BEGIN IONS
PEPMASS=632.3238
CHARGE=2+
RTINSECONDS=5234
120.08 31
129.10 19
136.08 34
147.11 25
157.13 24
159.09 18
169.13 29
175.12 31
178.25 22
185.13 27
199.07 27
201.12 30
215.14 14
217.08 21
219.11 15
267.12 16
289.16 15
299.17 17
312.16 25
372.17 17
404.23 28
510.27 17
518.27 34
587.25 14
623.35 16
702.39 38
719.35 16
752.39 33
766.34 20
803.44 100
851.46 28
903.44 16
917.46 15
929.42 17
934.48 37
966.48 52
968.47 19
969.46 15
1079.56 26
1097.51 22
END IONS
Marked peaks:
| m/z | ion |
|---|---|
| 147.11 | y1 +K |
| 404.23 | y3 +WA |
| 518.27 | y4 +N |
| 702.39 | y6 +AI |
| 803.44 | y7 +T |
| 934.48 | y8 +M |
| 217.08 | b2 +ES |
| 129.10 | y1-H2O |
| 201.12 | y2-NH3 |
| 199.07 | b2-H2O |
| 312.16 | b3-H2O |
| 299.17 | internal-AIN |
| 372.17 | internal-NWA |
| 159.09 | W immonium |
Candidates:
  ESLMTAINWAK 0.99
Modifications: none; Formula: C56H90N14O17S; Calculated monoisotopic mass: 1262.6329 Da; Precursor mass error: +0.1 ppm; Matched intensity: 43%; Bond coverage: 7 of 10; Stretches of unproven order: E1-S2, A6-I7, W9-A10

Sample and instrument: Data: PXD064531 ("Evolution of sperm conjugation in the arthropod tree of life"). Conditions of this sample: organism: Cuerna striata; material: spermatostyles (pooled from several males); extract: SDS-PAGE gel slice, in-gel tryptic digest; fraction: gel slice 3. The digest was prepared with trypsin. The instrument used was Orbitrap Fusion Lumos.